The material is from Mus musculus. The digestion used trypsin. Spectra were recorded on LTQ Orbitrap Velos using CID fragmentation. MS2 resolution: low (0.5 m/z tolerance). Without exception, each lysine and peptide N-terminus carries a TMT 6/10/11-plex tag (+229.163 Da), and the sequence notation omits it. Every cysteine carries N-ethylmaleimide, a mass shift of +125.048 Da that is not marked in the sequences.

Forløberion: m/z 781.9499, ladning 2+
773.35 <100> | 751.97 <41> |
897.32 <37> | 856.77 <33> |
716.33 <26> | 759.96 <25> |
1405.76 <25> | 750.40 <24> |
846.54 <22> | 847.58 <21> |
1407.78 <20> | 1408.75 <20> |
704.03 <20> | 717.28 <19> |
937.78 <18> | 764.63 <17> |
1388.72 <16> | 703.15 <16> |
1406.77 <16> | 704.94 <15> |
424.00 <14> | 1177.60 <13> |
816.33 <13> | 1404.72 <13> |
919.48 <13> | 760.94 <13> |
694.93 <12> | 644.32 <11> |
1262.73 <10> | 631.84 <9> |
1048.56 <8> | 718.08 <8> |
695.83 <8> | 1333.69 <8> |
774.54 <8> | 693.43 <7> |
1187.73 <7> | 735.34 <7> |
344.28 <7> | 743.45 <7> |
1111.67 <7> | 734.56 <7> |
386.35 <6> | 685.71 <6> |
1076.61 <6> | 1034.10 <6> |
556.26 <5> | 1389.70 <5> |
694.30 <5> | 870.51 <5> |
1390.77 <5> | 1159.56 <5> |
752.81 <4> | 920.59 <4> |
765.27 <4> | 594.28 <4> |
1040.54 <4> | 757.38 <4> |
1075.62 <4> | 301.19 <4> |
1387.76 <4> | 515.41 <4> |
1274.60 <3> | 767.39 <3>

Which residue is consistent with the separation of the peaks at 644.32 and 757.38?
The distance between the peaks is 113.06, which fits the residue mass of leucine or isoleucine (L/I), 113.08.

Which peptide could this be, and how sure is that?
{"REELIGIAYNR": "very high"}

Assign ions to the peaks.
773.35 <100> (?) | 751.97 <41> (?) |
897.32 <37> (?) | 856.77 <33> (?) |
716.33 <26> (?) | 759.96 <25> (?) |
1405.76 <25> (?) | 750.40 <24> (?) |
846.54 <22> (?) | 847.58 <21> (?) |
1407.78 <20> (?) | 1408.75 <20> (?) |
704.03 <20> (?) | 717.28 <19> (?) |
937.78 <18> (?) | 764.63 <17> (?) |
1388.72 <16> (b10) | 703.15 <16> (?) |
1406.77 <16> (?) | 704.94 <15> (?) |
424.00 <14> (?) | 1177.60 <13> (y10) |
816.33 <13> (?) | 1404.72 <13> (?) |
919.48 <13> (y8) | 760.94 <13> (?) |
694.93 <12> (b10++) | 644.32 <11> (b3) |
1262.73 <10> (?) | 631.84 <9> (?) |
1048.56 <8> (y9) | 718.08 <8> (?) |
695.83 <8> (?) | 1333.69 <8> (?) |
774.54 <8> (?) | 693.43 <7> (y6) |
1187.73 <7> (?) | 735.34 <7> (?) |
344.28 <7> (?) | 743.45 <7> (?) |
1111.67 <7> (b8) | 734.56 <7> (?) |
386.35 <6> (b1) | 685.71 <6> (?) |
1076.61 <6> (?) | 1034.10 <6> (?) |
556.26 <5> (?) | 1389.70 <5> (b10 M+1) |
694.30 <5> (?) | 870.51 <5> (b5) |
1390.77 <5> (?) | 1159.56 <5> (y10-H2O) |
752.81 <4> (?) | 920.59 <4> (y8 M+1) |
765.27 <4> (?) | 594.28 <4> (?) |
1040.54 <4> (b7) | 757.38 <4> (b4) |
1075.62 <4> (?) | 301.19 <4> (?) |
1387.76 <4> (?) | 515.41 <4> (b2) |
1274.60 <3> (b9) | 767.39 <3> (?)

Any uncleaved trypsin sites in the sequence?
Total missed: 1 (after R1).

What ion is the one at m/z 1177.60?
m/z 1177.60 is labelled y10, which refers to the last 10 residues (EELIGIAYNR), charge 1+.

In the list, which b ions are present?
b1, b2, b3, b4, b5, b7, b8, b9 and b10.